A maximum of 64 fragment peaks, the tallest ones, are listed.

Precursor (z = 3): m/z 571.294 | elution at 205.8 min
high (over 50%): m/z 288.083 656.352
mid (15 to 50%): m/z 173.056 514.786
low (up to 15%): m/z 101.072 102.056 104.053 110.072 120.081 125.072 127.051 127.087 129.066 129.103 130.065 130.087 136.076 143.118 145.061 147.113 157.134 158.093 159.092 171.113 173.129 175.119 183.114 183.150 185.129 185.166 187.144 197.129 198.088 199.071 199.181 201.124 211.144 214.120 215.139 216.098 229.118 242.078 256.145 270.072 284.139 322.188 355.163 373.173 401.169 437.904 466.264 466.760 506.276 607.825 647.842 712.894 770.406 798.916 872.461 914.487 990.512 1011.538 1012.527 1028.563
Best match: N(+0.98)GDLPWPPLRNEFR
Est. probability: 99%
Next best: n/a
Mods: deamidation on N1 | Calculated monoisotopic mass: 1710.8478 Da | Organism: Homo sapiens
What each peak is:
m/z 656.352: y10++
m/z 288.083: b3
m/z 514.786: y8++
m/z 173.056: b2
m/z 607.825: y9++
m/z 322.188: y2
m/z 120.081: immonium F
m/z 256.145: internal-PW-CO
m/z 506.276: y8-NH3++
m/z 284.139: internal-PW
m/z 175.119: y1
m/z 201.124: internal-DL-CO
m/z 712.894: y11++
m/z 373.173: a4
m/z 145.061: a2
m/z 1011.538: y8-NH3
m/z 770.406: y12++
m/z 401.169: b4
m/z 102.056: immonium E
m/z 159.092: immonium W
m/z 1028.563: y8
m/z 914.487: y7-NH3
m/z 270.072: b3-H2O
m/z 798.916: y13++
m/z 183.150: internal-LP-CO
m/z 229.118: internal-DL
m/z 647.842: y10-NH3++
m/z 211.144: internal-LP
m/z 158.093: y1-NH3
m/z 466.264: y7++

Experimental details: Source organism: Homo sapiens. Sample conditions: material: cell line; strain: IGROV1CP. The peptides come from proteins digested with trypsin. The fragments were produced by HCD.